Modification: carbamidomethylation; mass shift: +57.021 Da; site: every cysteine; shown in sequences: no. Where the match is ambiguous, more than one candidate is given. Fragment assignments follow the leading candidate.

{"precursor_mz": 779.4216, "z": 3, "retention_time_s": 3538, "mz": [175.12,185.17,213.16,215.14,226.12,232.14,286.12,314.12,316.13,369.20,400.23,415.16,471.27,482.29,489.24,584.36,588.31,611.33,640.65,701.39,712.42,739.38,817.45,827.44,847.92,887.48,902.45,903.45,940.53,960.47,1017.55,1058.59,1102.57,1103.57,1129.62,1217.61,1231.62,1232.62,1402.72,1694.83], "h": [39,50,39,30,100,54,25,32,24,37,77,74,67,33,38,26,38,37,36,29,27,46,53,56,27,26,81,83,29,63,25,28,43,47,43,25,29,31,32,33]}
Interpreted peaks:
* 175.12 = y1 +R
* 232.14 = y2 +G
* 400.23 = y4 +PA
* 471.27 = y5 +A
* 584.36 = y6 +L
* 712.42 = y7 +Q
* 827.44 = y8 +D
* 940.53 = y9 +L
* 213.16 = b2 +VI
* 185.17 = a2
* 226.12 = int. PAG
Leading candidate: VIATVGAVETPTAWLDQLAPAGR
Probability correct: 90%
Also possible: none close
Modified residues: none; Formula: C105H170N28O32; Calculated monoisotopic mass: 2335.2536 Da; Cleavages seen: 9 of 22; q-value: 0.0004; From protein: Protein-L-isoaspartate O-methyltransferase (pcm, Q0RMA8); Residues: 166-188; Observed mass: 2335.243 Da; Stretches of unproven order: V1-I2, A3-W14, P20-A21

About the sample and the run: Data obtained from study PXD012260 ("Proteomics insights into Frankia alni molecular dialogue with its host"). Organism of origin: Frankia alni ACN14a. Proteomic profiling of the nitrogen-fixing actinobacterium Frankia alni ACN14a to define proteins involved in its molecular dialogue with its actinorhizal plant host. Conditions of this sample: strain: ACN14a. The digest was prepared with trypsin. The instrument used was Q Exactive.